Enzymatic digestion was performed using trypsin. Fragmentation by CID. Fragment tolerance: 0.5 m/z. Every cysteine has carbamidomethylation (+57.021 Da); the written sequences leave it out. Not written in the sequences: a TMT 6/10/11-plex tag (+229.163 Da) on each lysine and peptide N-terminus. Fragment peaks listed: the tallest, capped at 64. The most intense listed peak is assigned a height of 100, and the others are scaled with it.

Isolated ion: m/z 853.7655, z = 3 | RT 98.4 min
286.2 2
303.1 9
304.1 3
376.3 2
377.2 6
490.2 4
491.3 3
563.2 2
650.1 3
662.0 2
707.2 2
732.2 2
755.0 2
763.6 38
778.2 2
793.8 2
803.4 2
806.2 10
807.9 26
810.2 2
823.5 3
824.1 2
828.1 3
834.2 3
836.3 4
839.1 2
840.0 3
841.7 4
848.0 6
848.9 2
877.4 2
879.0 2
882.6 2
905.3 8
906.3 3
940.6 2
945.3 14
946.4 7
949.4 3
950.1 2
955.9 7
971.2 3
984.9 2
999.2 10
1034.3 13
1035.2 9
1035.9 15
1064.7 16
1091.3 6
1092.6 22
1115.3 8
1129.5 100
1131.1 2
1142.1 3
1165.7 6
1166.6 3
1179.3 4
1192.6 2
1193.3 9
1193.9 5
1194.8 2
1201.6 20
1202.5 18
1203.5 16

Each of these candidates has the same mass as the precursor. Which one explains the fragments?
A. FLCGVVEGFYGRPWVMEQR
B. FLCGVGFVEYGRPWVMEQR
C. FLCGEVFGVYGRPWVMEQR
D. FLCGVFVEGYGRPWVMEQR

FLCGVVEGFYGRPWVMEQR, listed as A. How many b and y ions match? 24 for A, 20 for B, 18 for C and 19 for D.

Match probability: 99%
Ions assigned:
- 303.1: y2+
- 490.2: b2+
- 563.2: y4+
- 650.1: b3+
- 662.0: y5+
- 707.2: b4+
- 763.6: y12++
- 806.2: b5+
- 807.9: b12++
- 905.3: b6+
- 906.3: b6+ isotope
- 945.3: y7+
- 946.4: y7+ isotope
- 949.4: b14++
- 999.2: b15++
- 1034.3: b7+
- 1035.2: b7+ isotope
- 1035.9: y17++
- 1064.7: b16++
- 1091.3: b8+
- 1129.5: b17++
- 1193.3: b18++